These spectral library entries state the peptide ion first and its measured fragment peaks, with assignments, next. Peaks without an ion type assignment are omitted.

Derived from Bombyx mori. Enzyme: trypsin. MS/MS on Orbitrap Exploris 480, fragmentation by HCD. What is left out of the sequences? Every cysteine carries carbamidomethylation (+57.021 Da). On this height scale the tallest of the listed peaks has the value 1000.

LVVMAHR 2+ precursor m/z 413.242
104.053: 44 "Imm-M"
110.072: 319 "Imm-H"
112.087: 60 "Imm-R-NH3"
158.093: 48 "y1-NH3"
175.120: 367 "y1"
185.165: 736 "a2"
213.160: 331 "b2"
257.634: 46 "y4++"
295.151: 38 "y2-NH3"
307.167: 52 "y5++"
312.180: 73 "y2"
366.191: 37 "y3-NH3"
383.216: 203 "y3"
514.257: 434 "y4"
596.299: 78 "y5-NH3"
613.325: 1000 "y5"
712.393: 155 "y6"
Confidence in the match: 99%

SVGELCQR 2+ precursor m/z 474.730
101.071: 45 "Imm-Q"
102.055: 65 "Imm-E"
112.087: 46 "Imm-R-NH3"
133.043: 18 "Imm-C(cam)"
158.093: 59 "y1-NH3"
159.113: 1000 "a2"
175.120: 566 "y1"
187.072: 44 "int. GE"
187.108: 160 "b2"
226.119: 17 "b3-H2O"
244.130: 38 "b3"
286.151: 30 "y2-NH3"
288.649: 14 "y4++"
303.180: 28 "y2"
446.181: 30 "y3-NH3"
463.209: 87 "y3"
466.224: 19 "p-NH3++"
576.294: 177 "y4"
744.348: 19 "y6-H2O"
745.335: 30 "y6-NH3"
762.359: 769 "y6"
Confidence in the match: 90%

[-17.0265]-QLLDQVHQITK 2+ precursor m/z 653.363
147.113: 749 "y1"
197.130: 441 "a2"
225.125: 84 "b2"
230.152: 201 "y2-H2O"
248.161: 855 "y2"
338.211: 336 "b3"
343.198: 101 "int. QIT"
357.178: 214 "int. LDQ"
361.248: 253 "y3"
365.197: 186 "int. QVH"
379.210: 213 "int. HQI"
418.243: 115 "y7-H2O++"
418.734: 243 "y7-NH3++"
453.238: 484 "b4"
470.262: 210 "int. LLDQ"
471.291: 134 "y4-H2O"
472.273: 149 "y4-NH3"
484.765: 256 "y8++"
489.306: 416 "y4"
541.305: 217 "y9++"
581.294: 269 "b5"
626.365: 1000 "y5"
644.349: 128 "p-H2O++"
644.852: 138 "p-NH3++"
680.367: 126 "b6"
725.431: 477 "y6"
817.423: 310 "b7"
836.460: 187 "y7-NH3"
853.489: 279 "y7"
917.489: 129 "a8"
945.483: 584 "b8"
968.523: 597 "y8"
1058.563: 272 "b9"
1141.599: 106 "b10-H2O"
Confidence in the match: 99%

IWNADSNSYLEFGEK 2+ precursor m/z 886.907
159.092: 900 "Imm-W"
272.176: 1000 "a2"
300.171: 744 "b2"
333.176: 369 "y3"
334.138: 66 "int. EFG"
414.215: 128 "b3"
480.248: 835 "y4"
591.279: 125 "y5-H2O"
592.263: 89 "y5-NH3"
609.290: 579 "y5"
722.375: 460 "y6"
972.471: 380 "y8"
1086.518: 243 "y9"
1173.548: 478 "y10"
1270.569: 75 "y11-H2O"
1288.573: 450 "y11"
1342.595: 80 "y12-NH3"
1359.611: 429 "y12"
1456.629: 136 "y13-NH3"
1457.624: 163 "y13-NH3 isotope"
Confidence in the match: 90%

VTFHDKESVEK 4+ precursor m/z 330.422
147.113: 1000 "y1"
173.129: 107 "a2"
201.124: 109 "b2"
258.145: 623 "y2-H2O"
276.156: 341 "y2"
324.499: 142 "y8+++"
351.687: 81 "y6-NH3++"
368.172: 95 "int. TFH-H2O"
373.523: 179 "y9+++"
375.226: 98 "y3"
381.190: 173 "int. HDK"
386.182: 126 "int. TFH"
400.162: 72 "int. FHD"
407.207: 88 "y10+++"
408.709: 72 "y7-H2O++"
417.715: 90 "y7++"
462.258: 309 "y4"
477.238: 196 "y8-H2O++"
486.245: 840 "y8++"
501.211: 87 "int. TFHD"
528.255: 60 "int. FHDK"
559.781: 223 "y9++"
573.292: 106 "y5-H2O"
591.301: 205 "y5"
719.395: 143 "y6"
834.421: 259 "y7"
Confidence in the match: 99%